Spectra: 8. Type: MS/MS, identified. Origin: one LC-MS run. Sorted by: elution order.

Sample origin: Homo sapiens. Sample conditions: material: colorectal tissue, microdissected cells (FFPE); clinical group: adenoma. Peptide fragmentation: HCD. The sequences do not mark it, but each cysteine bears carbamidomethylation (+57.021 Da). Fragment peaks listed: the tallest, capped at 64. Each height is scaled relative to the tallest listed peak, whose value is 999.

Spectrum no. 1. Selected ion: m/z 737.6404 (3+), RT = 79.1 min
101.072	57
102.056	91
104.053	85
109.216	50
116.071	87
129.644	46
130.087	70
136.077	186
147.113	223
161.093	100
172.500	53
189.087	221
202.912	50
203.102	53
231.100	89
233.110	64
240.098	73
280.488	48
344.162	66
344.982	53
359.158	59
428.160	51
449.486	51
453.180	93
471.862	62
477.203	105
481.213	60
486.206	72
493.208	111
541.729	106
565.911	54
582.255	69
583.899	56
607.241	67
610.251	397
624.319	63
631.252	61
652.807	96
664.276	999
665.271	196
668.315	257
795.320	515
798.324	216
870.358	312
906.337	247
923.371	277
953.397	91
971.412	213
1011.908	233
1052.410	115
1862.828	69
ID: STPPGNDEPYTEQMGNCGEK
Posterior probability: 0.90
Modified residues: only the fixed ones
Calculated monoisotopic mass: 2209.8892 Da
Error: +4.6 ppm
Bonds covered: 9 of 19
Assigned peaks: 101.072 (immonium Q), 102.056 (immonium E), 104.053 (immonium M), 130.087 (y1-NH3), 136.077 (immonium Y), 147.113 (y1), 161.093 (a2), 189.087 (b2), 359.158 (internal TEQ), 453.180 (y8-H2O^2+), 493.208 (y4), 607.241 (y5), 610.251 (internal PPGNDE), 664.276 (y6), 795.320 (y7), 798.324 (b8), 906.337 (y8-NH3), 923.371 (y8), 1011.908 (y18^2+), 1052.410 (y9)

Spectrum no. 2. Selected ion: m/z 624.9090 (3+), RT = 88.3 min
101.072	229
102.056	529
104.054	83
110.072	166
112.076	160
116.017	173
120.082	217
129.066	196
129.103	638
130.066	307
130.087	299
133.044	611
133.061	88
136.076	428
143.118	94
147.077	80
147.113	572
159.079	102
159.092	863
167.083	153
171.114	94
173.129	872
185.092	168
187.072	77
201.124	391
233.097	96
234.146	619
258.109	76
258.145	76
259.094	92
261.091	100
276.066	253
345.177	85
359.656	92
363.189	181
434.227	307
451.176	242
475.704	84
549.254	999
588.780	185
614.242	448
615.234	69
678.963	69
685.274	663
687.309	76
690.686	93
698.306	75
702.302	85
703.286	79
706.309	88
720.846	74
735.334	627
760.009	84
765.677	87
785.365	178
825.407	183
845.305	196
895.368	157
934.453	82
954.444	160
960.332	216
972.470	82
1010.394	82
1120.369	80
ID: EMAHYACDCWDAESK
Posterior probability: 0.99
Modified residues: only the fixed ones
Calculated monoisotopic mass: 1871.6913 Da
Error: +7.4 ppm
Bonds covered: 10 of 14
Assigned peaks: 102.056 (a1), 104.054 (immonium M), 110.072 (immonium H), 129.103 (y1-H2O), 130.087 (y1-NH3), 133.044 (immonium C(cam)), 136.076 (immonium Y), 147.113 (y1), 159.079 (internal DA-CO), 159.092 (immonium W), 187.072 (internal DA), 233.097 (a2), 234.146 (y2), 261.091 (b2), 276.066 (internal CD), 345.177 (y3-H2O), 359.656 (y6-NH3^2+), 363.189 (y3), 434.227 (y4), 451.176 (b4-H2O), 549.254 (y5), 614.242 (b5-H2O), 685.274 (b6-H2O), 703.286 (b6), 735.334 (y6), 845.305 (b7-H2O), 895.368 (y7), 960.332 (b8-H2O), 1010.394 (y8), 1120.369 (b9-H2O)

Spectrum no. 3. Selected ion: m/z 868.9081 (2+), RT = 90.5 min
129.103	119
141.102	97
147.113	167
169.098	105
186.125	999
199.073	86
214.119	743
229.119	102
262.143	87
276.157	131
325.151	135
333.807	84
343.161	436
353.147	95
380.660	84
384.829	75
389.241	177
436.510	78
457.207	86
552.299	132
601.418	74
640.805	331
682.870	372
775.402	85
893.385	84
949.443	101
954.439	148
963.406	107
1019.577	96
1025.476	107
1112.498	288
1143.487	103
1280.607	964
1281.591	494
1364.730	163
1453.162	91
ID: NVENPASADSEAYIEK
Posterior probability: 0.99
Modified residues: none
Calculated monoisotopic mass: 1735.7901 Da
Error: +6.7 ppm
Bonds covered: 10 of 15
Assigned peaks: 129.103 (y1-H2O), 141.102 (internal PA-CO), 147.113 (y1), 169.098 (internal PA), 186.125 (a2), 214.119 (b2), 229.119 (internal VE), 276.157 (y2), 325.151 (b3-H2O), 343.161 (b3), 389.241 (y3), 457.207 (b4), 552.299 (y4), 640.805 (y12^2+), 954.439 (y8), 1025.476 (y9), 1112.498 (y10), 1280.607 (y12)

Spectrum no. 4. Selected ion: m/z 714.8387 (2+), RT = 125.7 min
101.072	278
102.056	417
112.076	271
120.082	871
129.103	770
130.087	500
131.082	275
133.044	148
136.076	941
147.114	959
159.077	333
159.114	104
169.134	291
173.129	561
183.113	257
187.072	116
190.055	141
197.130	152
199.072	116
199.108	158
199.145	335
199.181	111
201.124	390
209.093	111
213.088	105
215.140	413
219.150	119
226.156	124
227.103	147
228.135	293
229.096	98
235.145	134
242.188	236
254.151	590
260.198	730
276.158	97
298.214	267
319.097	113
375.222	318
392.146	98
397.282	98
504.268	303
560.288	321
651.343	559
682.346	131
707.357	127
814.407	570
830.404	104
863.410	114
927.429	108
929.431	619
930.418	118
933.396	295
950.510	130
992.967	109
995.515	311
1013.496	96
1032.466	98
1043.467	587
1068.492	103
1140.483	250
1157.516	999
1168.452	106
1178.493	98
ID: ASINNDYFEDLK
Posterior probability: 0.99
Modified residues: none
Calculated monoisotopic mass: 1427.6569 Da
Error: +4.2 ppm
Bonds covered: 10 of 11
Assigned peaks: 102.056 (immonium E), 120.082 (immonium F), 129.103 (y1-H2O), 130.087 (y1-NH3), 131.082 (a2), 136.076 (immonium Y), 147.114 (y1), 159.077 (b2), 173.129 (internal SI-CO), 183.113 (internal SI-H2O), 201.124 (internal SI), 228.135 (internal IN), 229.096 (internal NN), 242.188 (y2-H2O), 254.151 (b3-H2O), 260.198 (y2), 375.222 (y3), 392.146 (internal FED), 504.268 (y4), 651.343 (y5), 814.407 (y6), 929.431 (y7), 1043.467 (y8), 1140.483 (y9-NH3), 1157.516 (y9)

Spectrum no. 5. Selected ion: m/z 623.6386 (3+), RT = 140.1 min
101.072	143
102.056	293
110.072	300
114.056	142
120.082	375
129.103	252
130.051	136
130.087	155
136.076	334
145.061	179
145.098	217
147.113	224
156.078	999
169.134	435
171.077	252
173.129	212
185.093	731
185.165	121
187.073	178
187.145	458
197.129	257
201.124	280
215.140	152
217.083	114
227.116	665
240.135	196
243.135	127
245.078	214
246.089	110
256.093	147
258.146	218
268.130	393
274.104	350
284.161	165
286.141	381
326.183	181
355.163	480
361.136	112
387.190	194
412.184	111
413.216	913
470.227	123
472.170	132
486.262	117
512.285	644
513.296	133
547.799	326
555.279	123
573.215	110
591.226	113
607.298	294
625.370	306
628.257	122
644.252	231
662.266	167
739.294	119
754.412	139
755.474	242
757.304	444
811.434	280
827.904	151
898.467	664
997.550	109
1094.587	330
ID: [Acetyl]-AATSGTDEPVSGELVSVAH
Posterior probability: 0.99
Modified residues: acetylation on the N-terminus
Calculated monoisotopic mass: 1867.8800 Da
Error: +7.5 ppm
Bonds covered: 13 of 18
Assigned peaks: 102.056 (immonium E), 110.072 (immonium H), 114.056 (b1), 145.061 (internal SG), 156.078 (y1), 169.134 (internal PV-CO), 185.093 (b2), 187.073 (internal GE), 197.129 (internal PV), 215.140 (internal EL-CO), 217.083 (internal TD), 227.116 (y2), 243.135 (internal EL), 245.078 (internal DE), 256.093 (internal GTD-H2O), 258.146 (a3), 268.130 (b3-H2O), 274.104 (internal GTD), 284.161 (internal PVS), 286.141 (b3), 326.183 (y3), 355.163 (b4-H2O), 361.136 (internal SGTD), 387.190 (internal SGEL), 412.184 (b5-H2O), 413.216 (y4), 470.227 (internal PVSGE), 512.285 (y5), 547.799 (y11^2+), 625.370 (y6), 628.257 (b7-H2O), 754.412 (y7), 757.304 (b8-H2O), 811.434 (y8), 898.467 (y9), 1094.587 (y11)

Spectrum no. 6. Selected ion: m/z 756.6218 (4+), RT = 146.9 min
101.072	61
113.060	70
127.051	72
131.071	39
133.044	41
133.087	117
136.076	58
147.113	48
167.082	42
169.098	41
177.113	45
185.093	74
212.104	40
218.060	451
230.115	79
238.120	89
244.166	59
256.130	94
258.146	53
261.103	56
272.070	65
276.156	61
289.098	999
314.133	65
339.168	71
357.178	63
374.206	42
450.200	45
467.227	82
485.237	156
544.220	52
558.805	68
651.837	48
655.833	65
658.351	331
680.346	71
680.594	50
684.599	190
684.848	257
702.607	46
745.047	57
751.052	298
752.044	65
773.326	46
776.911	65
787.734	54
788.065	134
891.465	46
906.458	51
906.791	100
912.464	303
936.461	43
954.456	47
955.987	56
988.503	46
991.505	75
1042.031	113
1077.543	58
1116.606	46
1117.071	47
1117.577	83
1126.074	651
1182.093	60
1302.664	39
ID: CGAPSATQPATAETQHIADQVRSQLEEK
Posterior probability: 0.99
Modified residues: only the fixed ones
Calculated monoisotopic mass: 3022.4414 Da
Error: +5.5 ppm
Bonds covered: 14 of 27
Assigned peaks: 101.072 (immonium Q), 133.044 (a1), 147.113 (y1), 167.082 (internal PS-H2O), 169.098 (internal AP), 185.093 (internal PS), 212.104 (internal TQ-H2O), 218.060 (b2), 230.115 (internal TQ), 238.120 (internal APS-H2O), 256.130 (internal APS), 258.146 (y2-H2O), 261.103 (a3), 276.156 (y2), 289.098 (b3), 357.178 (internal PSAT), 485.237 (internal PSATQ), 544.220 (b6), 558.805 (y9^2+), 651.837 (y11^2+), 684.599 (y25^4+), 684.848 (y25^4+ 13C), 751.052 (y20^3+), 773.326 (b8), 776.911 (y13^2+), 891.465 (y15^2+), 912.464 (y25^3+), 955.987 (y16^2+), 991.505 (y17^2+), 1042.031 (y18^2+), 1077.543 (y19^2+), 1116.606 (y9), 1117.071 (y20-H2O^2+), 1117.577 (y20-H2O^2+ 13C), 1126.074 (y20^2+), 1302.664 (y11)

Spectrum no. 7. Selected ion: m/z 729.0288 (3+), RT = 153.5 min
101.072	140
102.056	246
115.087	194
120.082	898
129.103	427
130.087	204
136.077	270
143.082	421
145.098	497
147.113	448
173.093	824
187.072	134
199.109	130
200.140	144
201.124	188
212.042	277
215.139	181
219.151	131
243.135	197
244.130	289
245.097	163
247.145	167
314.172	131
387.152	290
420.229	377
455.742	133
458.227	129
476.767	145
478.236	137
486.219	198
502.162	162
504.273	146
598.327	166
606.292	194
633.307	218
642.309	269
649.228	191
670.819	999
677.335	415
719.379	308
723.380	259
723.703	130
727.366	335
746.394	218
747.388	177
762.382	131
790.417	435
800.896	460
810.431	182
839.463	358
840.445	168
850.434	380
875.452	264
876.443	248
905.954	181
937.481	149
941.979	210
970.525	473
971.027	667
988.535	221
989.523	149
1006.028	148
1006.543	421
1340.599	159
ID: AAEDVVFIGPDTHAIQAMGDK
Posterior probability: 0.90
Modified residues: none
Calculated monoisotopic mass: 2184.0521 Da
Error: +5.7 ppm
Bonds covered: 9 of 20
Assigned peaks: 101.072 (immonium Q), 102.056 (immonium E), 115.087 (a2), 120.082 (immonium F), 129.103 (y1-H2O), 130.087 (y1-NH3), 143.082 (b2), 147.113 (y1), 244.130 (a3), 314.172 (internal DVV), 387.152 (b4), 458.227 (a5), 486.219 (b5), 633.307 (y12-H2O^2+), 642.309 (y12^2+), 670.819 (y13^2+), 727.366 (y14^2+), 762.382 (y7), 800.896 (y15^2+), 850.434 (y16^2+)

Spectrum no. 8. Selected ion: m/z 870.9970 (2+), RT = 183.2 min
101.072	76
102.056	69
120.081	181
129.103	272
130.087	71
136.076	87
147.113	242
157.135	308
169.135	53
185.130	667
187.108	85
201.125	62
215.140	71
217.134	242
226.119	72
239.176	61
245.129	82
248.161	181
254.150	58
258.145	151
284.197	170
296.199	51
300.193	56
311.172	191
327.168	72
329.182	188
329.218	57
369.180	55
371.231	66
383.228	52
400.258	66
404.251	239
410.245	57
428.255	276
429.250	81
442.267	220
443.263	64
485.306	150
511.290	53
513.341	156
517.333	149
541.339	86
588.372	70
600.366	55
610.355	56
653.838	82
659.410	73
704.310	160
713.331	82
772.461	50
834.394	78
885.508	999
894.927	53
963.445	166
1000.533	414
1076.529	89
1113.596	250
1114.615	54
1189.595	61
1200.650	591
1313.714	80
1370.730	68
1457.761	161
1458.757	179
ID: ALVSGISLDPEAAIGVTK
Posterior probability: 0.99
Modified residues: none
Calculated monoisotopic mass: 1739.9669 Da
Error: +7.2 ppm
Bonds covered: 14 of 17
Assigned peaks: 102.056 (immonium E), 129.103 (y1-H2O), 130.087 (y1-NH3), 147.113 (y1), 157.135 (a2), 185.130 (b2), 187.108 (internal VS), 201.125 (internal IS), 248.161 (y2), 258.145 (internal SGI), 284.197 (b3), 300.193 (internal LVS), 329.218 (y3-H2O), 369.180 (internal PEAA), 371.231 (b4), 400.258 (a5), 404.251 (y4), 410.245 (b5-H2O), 428.255 (b5), 443.263 (y9^2+), 513.341 (a6), 517.333 (y5), 541.339 (b6), 588.372 (y6), 610.355 (b7-H2O), 659.410 (y7), 885.508 (y9), 1000.533 (y10), 1113.596 (y11), 1200.650 (y12), 1313.714 (y13), 1370.730 (y14), 1457.761 (y15), 1458.757 (y15 13C)